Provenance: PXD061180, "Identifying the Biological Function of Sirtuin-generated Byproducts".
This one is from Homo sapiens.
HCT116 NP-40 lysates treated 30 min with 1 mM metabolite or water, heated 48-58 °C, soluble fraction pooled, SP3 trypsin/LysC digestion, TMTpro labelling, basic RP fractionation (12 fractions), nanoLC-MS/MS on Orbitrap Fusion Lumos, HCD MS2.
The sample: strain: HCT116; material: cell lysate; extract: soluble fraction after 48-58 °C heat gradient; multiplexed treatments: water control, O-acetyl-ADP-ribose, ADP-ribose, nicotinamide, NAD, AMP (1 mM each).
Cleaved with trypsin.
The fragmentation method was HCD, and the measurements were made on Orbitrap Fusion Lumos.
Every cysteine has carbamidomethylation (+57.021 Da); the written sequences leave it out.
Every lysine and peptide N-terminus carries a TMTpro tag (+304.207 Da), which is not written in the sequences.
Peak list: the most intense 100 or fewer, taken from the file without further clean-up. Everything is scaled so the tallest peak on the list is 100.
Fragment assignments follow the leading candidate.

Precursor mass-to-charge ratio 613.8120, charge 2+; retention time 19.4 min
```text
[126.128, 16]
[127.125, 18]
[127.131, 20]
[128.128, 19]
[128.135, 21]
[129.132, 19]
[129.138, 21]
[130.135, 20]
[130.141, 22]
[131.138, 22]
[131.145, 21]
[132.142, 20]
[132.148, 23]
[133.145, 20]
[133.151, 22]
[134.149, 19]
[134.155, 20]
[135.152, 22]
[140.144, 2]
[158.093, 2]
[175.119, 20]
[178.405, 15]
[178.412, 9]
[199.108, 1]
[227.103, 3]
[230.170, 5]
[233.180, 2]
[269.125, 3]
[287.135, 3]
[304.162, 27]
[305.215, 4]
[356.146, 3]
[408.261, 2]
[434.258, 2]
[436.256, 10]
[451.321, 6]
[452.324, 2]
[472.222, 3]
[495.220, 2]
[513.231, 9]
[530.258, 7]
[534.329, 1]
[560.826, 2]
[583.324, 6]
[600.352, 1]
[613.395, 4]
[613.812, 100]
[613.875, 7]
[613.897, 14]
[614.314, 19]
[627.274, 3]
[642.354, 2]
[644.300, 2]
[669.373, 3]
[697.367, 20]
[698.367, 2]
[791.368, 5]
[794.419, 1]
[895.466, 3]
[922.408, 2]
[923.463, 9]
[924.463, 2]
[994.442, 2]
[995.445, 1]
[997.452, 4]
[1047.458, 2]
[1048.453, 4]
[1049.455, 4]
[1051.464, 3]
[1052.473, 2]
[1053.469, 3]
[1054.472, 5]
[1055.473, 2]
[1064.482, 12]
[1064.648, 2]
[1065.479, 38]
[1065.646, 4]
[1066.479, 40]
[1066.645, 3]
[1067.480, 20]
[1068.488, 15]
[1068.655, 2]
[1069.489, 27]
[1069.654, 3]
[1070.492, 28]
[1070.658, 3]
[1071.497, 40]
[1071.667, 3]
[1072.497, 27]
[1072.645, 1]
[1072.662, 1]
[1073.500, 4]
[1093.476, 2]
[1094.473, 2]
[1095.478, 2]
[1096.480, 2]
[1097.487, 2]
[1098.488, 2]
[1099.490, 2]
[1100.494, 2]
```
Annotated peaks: 175.119: y1 +R; 304.162: y2 +E; 530.258: y4 +PE; 644.300: y5 +N; 791.368: y6 +F; 436.256: b1 +M; 583.324: b2 +F; 697.367: b3 +N; 794.419: b4 +P; 923.463: b5 +E; 158.093: y1-NH3; 287.135: y2-NH3; 513.231: y4-NH3; 627.274: y5-NH3; 408.261: a1; 669.373: a3; 895.466: a5; 613.812: parent²⁺; 356.146: internal PEE; 305.215: whole tag; 126.128: reporter; 127.125: reporter; 127.131: reporter; 128.128: reporter; 128.135: reporter; 129.132: reporter; 129.138: reporter; 130.135: reporter; 130.141: reporter; 131.138: reporter; 131.145: reporter; 132.142: reporter; 132.148: reporter; 133.145: reporter; 133.151: reporter; 134.149: reporter; 134.155: reporter; 135.152: reporter; 614.314: parent²⁺ iso1; 698.367: b3 iso1; 924.463: b5 iso1
Peptide matches:
1. MFNPEER (prob. 0.99)
Modified residues: only the fixed ones
Chemical formula: C47[13C]7H84N12[15N]2O16S
Theoretical neutral mass: 1225.6086 Da
Precursor error: +0.7 ppm
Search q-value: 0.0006
From protein: Integrin alpha-5 (ITGA5, P08648)
Position in protein: 505-511
Termini: one end was not made by the enzyme
Residues whose order the peaks leave open: none